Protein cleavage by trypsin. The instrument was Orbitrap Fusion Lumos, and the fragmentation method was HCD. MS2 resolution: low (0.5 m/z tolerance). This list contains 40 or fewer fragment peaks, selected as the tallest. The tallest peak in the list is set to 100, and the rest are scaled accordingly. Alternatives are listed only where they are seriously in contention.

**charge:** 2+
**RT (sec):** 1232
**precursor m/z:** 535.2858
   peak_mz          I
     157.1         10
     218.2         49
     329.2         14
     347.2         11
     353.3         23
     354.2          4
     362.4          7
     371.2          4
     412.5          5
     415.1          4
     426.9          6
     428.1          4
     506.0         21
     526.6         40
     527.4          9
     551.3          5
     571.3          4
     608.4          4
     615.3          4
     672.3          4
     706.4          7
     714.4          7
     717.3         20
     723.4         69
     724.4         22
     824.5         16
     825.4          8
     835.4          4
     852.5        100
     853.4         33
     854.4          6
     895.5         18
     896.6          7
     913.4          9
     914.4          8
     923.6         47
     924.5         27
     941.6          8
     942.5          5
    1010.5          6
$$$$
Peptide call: RPVPTGDEAK
Conf.: 99%
Modified residues: none
Share of listed intensity explained: 81%
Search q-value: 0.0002
Order not shown by the fragments: P2-V3, P4-T5
Ions assigned:
852.5 b8+
723.4 b7+
218.2 y2+
923.6 b9+
526.6 precursor-H2O++
853.4 b8+ iso1
924.5 b9+ iso1
353.3 b3+
724.4 b7+ iso1
717.3 y7+
895.5 y9-H2O+ or a9+
824.5 a8+
329.2 y3-H2O+
347.2 y3+
913.4 y9+
706.4 b7-NH3+
362.4 b7++
426.9 b8++
551.3 b5+
608.4 b6+
354.2 b3+ iso1
835.4 b8-NH3+